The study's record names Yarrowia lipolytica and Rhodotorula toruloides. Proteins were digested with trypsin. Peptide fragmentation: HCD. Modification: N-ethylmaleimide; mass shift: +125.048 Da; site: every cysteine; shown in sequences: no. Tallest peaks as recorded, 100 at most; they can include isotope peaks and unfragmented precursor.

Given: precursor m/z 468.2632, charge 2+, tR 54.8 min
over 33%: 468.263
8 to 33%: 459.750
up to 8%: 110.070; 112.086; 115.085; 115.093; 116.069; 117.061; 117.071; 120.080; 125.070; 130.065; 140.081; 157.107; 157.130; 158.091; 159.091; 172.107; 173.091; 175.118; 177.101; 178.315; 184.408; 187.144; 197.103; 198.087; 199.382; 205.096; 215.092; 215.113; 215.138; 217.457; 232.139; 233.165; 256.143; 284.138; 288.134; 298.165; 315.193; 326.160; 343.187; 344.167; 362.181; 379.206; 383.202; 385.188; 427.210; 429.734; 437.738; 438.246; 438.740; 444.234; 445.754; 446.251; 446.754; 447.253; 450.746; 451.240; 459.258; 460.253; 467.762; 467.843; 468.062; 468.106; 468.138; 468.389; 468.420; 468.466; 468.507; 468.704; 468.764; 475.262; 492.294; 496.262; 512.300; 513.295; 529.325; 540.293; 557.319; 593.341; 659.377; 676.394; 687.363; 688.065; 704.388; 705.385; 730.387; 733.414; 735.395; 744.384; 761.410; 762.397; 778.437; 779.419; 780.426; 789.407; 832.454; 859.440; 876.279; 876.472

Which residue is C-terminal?
R (arginine).

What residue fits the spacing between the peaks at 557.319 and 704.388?
Observed 147.069, residue mass 147.068, matched to phenylalanine (F).

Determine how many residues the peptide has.
Number of residues: 7.

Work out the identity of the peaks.
Imm-R-NH3 (112.09), Imm-F (120.08), y1-H2O (157.11), y1-NH3 (158.09), Imm-W (159.09), y1 (175.12), FG-CO internal (177.10), TL-CO internal (187.14), FG internal (205.10), y2-NH3 (215.11), TL internal (215.14), y2 (232.14), WT internal (288.13), a2 (315.19), b2-NH3 (326.16), b2 (343.19), y3-NH3 (362.18), y3 (379.21), b3-NH3 (427.21), b3 (444.23), p-H2O 2+ (459.26), p-NH3 2+ (459.75), p-NH3 2+ M+1 (460.25), p 2+ (468.26), y4-NH3 (475.26), y4 (492.29), a4 (529.33), b4-NH3 (540.29), b4 (557.32), y5 (593.34), a5 (676.39), b5-NH3 (687.36), b5 (704.39), b5 M+1 (705.39), a6 (733.41), b6-NH3 (744.38), b6 (761.41), y6-NH3 (762.40), y6 (779.42), y6 M+1 (780.43)

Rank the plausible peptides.
RWTLFGR (confidence 99%)

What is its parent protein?
proline--tRNA ligase (Rt10032_c03g1373, A0A511KBP8, Rhodotorula toruloides), residues 703 to 709; number of other genes with the same peptide: 2.

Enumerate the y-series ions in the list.
y1, y2, y3, y4, y5 and y6.